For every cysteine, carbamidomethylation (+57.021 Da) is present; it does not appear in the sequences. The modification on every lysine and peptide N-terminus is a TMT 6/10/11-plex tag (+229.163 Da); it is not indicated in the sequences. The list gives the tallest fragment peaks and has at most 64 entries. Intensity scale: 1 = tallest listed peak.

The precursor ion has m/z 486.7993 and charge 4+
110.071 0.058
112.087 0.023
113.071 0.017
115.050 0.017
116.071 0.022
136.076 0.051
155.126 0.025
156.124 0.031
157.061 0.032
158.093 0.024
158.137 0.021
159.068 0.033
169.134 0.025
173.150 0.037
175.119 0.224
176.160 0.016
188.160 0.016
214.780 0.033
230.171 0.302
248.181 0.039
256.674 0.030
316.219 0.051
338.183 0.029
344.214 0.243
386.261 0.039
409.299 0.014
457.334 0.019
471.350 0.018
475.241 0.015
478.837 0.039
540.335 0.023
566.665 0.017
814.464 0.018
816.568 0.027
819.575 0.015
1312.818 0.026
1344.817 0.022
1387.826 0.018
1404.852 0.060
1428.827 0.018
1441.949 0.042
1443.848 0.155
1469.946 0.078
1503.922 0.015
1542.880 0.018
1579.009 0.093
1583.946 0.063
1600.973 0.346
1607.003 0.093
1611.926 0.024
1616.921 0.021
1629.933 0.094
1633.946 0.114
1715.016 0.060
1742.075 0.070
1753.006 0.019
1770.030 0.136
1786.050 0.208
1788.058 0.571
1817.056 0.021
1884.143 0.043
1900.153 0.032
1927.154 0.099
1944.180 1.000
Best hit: NPVTNKKHYR (99%)
Calculated monoisotopic mass: 1943.1673 Da; Explained intensity: 55%; Bonds covered: 6 of 9; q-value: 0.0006; From protein: U2 small nuclear ribonucleoprotein A' (SNRPA1, P09661); Species: Homo sapiens; Measured neutral mass: 1943.168 Da
Peak assignments:
- y1, 175.12
- y2, 338.18
- y3, 475.24
- y7, 1404.85
- y8, 1503.92
- y9, 1600.97
- b1, 344.21
- b3, 540.34
- b7, 1469.95
- b8, 1607.00
- y1-NH3, 158.09
- y7-NH3, 1387.83
- y9-NH3, 1583.95
- a1, 316.22
- a7, 1441.95
- a8, 1579.01
- p, 1944.18
- immonium H, 110.07
- immonium R-NH3, 112.09
- immonium Y, 136.08
- tag ion, 230.17

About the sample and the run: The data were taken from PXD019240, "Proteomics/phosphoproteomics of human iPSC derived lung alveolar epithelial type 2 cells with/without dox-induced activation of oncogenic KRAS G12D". Derived from Homo sapiens. Experimental condition: strain: iPSC line with NKX2-1 GFP and SFTPC tdTomato reporters; material: iPSC-derived alveolar epithelial type 2 cells; genotype: doxycycline-inducible KRAS G12D in AAVS1; extract: whole proteome; tmt mix: doxycycline vs vehicle. Protease: trypsin. The mass spectrometer used for acquisition was Q Exactive HF-X. Fragment peaks have been charge-reduced to 1+ wherever their charge could be determined.